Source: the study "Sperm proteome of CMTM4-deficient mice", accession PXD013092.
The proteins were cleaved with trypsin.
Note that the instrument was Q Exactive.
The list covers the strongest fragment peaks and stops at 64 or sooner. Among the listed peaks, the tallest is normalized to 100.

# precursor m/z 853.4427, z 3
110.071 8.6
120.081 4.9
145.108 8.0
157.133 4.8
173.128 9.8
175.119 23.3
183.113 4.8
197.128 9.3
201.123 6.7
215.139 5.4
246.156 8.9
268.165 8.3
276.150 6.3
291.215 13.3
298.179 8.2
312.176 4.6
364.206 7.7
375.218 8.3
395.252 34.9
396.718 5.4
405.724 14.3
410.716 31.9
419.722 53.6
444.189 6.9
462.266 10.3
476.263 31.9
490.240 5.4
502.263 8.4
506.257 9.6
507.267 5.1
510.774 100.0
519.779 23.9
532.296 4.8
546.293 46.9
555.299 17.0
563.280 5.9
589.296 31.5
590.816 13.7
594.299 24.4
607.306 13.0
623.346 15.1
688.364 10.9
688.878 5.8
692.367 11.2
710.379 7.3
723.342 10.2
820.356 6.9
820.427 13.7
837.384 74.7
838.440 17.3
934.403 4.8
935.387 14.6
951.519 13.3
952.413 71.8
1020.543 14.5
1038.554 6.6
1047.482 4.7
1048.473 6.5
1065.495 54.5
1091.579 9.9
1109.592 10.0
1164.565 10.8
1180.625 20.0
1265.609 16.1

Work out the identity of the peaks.
y1 +R = 175.12, y2 +A = 246.16, y4 +NF = 507.27, y5 +S = 594.30, y6 +E = 723.34, y7 +N = 837.38, y8 +N[Deamidated] = 952.41, y9 +L = 1065.50, y10 +V = 1164.57, y11 +T = 1265.61, b2 +[iTRAQ4plex]-LH = 395.25, b4 +PM = 623.35, b4++ = 312.18, b5 +S = 710.38, b6 +Q = 838.44, b6++ = 419.72, b7 +L = 951.52, b7++ = 476.26, b8 +S = 1038.55, b8++ = 519.78, b9 +A = 1109.59, b9++ = 555.30, b10 +A = 1180.63, b10++ = 590.82, y4-NH3 = 490.24, y7-NH3 = 820.36, y8-H2O = 934.40, y8-NH3 = 935.39, y9-H2O = 1047.48, y9-NH3 = 1048.47, b5-H2O = 692.37, b6-H2O = 820.43, b6-H2O++ = 410.72, b8-H2O = 1020.54, b8-H2O++ = 510.77, b9-H2O = 1091.58, b9-H2O++ = 546.29, b12-H2O++ = 688.88, internal LS-CO = 173.13, internal LS-H2O = 183.11, internal IT-H2O = 197.13, internal LS = 201.12, internal IT = 215.14, internal PMSQ = 444.19, immonium H = 110.07, immonium F = 120.08, intact tag = 145.11

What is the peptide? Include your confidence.
[iTRAQ4plex]-LHPMSQLSAAITVLN[Deamidated]NESNFAR (very high, 98%)

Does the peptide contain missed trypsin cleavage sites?
None present.